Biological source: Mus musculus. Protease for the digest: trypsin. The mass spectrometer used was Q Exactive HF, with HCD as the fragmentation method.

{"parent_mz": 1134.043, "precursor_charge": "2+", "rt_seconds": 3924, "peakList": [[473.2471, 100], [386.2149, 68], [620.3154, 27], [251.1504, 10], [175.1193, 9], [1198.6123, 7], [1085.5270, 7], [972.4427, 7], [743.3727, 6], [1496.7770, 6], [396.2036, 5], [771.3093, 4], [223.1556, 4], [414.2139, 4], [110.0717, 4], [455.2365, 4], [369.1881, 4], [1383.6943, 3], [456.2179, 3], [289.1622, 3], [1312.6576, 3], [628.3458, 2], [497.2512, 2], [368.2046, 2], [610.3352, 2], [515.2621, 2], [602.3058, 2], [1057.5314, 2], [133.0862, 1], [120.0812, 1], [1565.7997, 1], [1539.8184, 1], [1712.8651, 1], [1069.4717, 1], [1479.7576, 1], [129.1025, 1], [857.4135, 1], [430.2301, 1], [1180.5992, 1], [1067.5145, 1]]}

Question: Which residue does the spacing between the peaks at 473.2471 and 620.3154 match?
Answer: gap=147.0683; residue=phenylalanine (F); residue mass=147.0684

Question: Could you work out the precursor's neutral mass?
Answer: 2266.071 Da, where the mass equals 2 times (m/z − 1.00728).

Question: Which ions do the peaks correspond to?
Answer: 110.0717 imm. H, 120.0812 imm. F, 175.1193 y1, 223.1556 a2, 251.1504 b2, 289.1622 y2, 368.2046 y3-H2O, 369.1881 y3-NH3, 386.2149 y3, 396.2036 b3-H2O, 414.2139 b3, 455.2365 y4-H2O, 456.2179 y4-NH3, 473.2471 y4, 497.2512 b4-H2O, 515.2621 b4, 602.3058 y5-H2O, 610.3352 b5-H2O, 620.3154 y5, 628.3458 b5, 743.3727 b6, 771.3093 y6, 857.4135 b8, 972.4427 b9, 1057.5314 a10, 1067.5145 b10-H2O, 1069.4717 y9, 1085.5270 b10, 1180.5992 b11-H2O, 1198.6123 b11, 1312.6576 b12, 1383.6943 b13, 1479.7576 b14-NH3, 1496.7770 b14

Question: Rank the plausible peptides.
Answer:
- HLYTLDGGDIINALC(triox)FSPNR, 90%

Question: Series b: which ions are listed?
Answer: b2, b3, b4, b5, b6, b8, b9, b10, b11, b12, b13 and b14.

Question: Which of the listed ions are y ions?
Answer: y1, y2, y3, y4, y5, y6 and y9.